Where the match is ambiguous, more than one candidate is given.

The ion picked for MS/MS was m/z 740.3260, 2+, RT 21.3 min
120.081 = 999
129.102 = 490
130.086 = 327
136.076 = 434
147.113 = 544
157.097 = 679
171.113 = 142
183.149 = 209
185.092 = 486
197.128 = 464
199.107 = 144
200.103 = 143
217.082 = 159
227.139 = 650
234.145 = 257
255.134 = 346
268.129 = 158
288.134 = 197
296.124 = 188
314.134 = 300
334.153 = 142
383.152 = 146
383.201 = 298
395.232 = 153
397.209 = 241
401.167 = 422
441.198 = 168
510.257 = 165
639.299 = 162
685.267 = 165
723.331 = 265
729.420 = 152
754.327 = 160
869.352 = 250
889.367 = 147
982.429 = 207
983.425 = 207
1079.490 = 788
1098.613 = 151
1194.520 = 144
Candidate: SPTDPLDDEDTFK
Chance of being right: 99%
Modified residues: none
Elemental formula: C63H94N14O27
Calculated mass: 1478.6413 Da
Intensity explained: 64%
Backbone bonds with an ion: 10 of 12
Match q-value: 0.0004
Protein match: Double-strand break repair protein MRE11 (Mre11, Q61216)
Protein's organism: Mus musculus
Neutral mass: 1478.637 Da
Order taken from the database: S1-P2, T11-F12
Explained peaks: {"147.11": "y1+", "395.23": "y3+", "510.26": "y4+", "639.30": "y5+", "754.33": "y6+", "869.35": "y7+", "982.43": "y8+", "1079.49": "y9+", "1194.52": "y10+", "185.09": "b2+", "401.17": "b4+", "129.10": "y1-H2O+", "130.09": "y1-NH3+", "268.13": "b3-H2O+", "157.10": "a2+", "171.11": "internal PT-CO", "199.11": "internal PT", "217.08": "internal TD", "296.12": "internal PTD-H2O", "314.13": "internal PTD", "441.20": "internal DPLD", "685.27": "internal PLDDED", "120.08": "F immonium", "983.43": "y8+ isotope"}

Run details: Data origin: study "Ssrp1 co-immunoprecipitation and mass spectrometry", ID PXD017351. Origin (species): Mus musculus. Conditions of this sample: strain: E14 embryonic stem cells; material: cells; treatment: control: 3HA tag only (empty pCAG-3HA); extract: anti-HA immunoprecipitation. The peptides result from digestion with trypsin. Fragment spectra were generated by HCD and measured on Q Exactive.